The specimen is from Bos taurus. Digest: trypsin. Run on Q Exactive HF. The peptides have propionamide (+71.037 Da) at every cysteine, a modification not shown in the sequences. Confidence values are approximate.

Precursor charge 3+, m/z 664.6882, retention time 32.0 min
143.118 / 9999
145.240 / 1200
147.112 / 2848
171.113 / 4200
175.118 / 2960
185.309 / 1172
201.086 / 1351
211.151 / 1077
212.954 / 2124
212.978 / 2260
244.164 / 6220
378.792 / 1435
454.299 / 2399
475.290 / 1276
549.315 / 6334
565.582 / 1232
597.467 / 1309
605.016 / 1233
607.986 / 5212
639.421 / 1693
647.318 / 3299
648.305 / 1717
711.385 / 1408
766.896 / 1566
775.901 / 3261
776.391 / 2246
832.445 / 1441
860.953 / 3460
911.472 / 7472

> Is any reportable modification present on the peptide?
None to report.

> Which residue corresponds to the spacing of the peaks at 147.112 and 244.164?
The residue matching the gap of 97.052 is proline (P), residue mass 97.053.

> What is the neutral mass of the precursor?
M = (m/z − 1.00728) × 3 = 1991.043 Da.

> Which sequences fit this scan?
GITGIEDKESWHGKPLPK, firm, 99%

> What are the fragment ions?
a2 (143.118); y1 (147.112); b2 (171.113); y2 (244.164); y4 (454.299); y16^3 (607.986); y6 (639.421); y12^2 (711.385); y13-18^2 (766.896); y13^2 (775.901); y14^2 (832.445); y15^2 (860.953); y16^2 (911.472)